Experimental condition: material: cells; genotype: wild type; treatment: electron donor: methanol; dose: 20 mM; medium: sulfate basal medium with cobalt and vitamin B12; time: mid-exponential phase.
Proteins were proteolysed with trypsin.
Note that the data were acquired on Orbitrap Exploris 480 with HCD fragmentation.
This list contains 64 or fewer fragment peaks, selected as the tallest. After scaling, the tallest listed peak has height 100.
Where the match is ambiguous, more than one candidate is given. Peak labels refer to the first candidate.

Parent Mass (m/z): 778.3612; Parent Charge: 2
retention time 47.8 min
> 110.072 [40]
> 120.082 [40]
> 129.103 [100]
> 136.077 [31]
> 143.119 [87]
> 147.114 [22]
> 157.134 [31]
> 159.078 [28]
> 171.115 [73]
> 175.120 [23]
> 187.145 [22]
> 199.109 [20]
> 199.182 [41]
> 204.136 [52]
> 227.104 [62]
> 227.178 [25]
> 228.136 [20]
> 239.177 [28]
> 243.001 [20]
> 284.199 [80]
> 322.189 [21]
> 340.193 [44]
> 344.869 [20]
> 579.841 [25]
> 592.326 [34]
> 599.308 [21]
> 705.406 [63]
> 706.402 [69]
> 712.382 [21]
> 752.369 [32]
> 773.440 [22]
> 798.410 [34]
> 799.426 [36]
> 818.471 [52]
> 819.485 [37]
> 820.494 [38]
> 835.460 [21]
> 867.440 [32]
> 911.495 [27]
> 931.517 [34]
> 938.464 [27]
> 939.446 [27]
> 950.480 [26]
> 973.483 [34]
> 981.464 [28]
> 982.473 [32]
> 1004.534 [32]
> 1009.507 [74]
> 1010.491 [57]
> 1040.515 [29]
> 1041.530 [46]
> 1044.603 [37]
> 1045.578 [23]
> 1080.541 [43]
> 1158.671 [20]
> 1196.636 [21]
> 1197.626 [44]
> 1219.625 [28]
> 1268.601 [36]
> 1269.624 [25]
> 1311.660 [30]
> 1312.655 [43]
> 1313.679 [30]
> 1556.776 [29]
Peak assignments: 175.120 y1 +R; 752.369 y5; 938.464 y6 +W; 1009.507 y7 +A; 1080.541 y8 +A; 1268.601 y10 +GM; 159.078 b2 +TG; 136.077 imm(Y)
Peptide matches:
1. TGEGMAAWYDWLR | 0.90
Chemical formula: C71H98N18O20S
Theoretical neutral mass: 1554.6925 Da
Precursor mass error: +9.8 ppm
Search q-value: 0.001
Protein match: Hydrogenase accessory protein HypB (hypB, A0A4P6HM00)
Position in protein: 198-210
Precursor neutral mass: 1554.708 Da
Order taken from the database: T1-G2, G4-M5, Y9-L12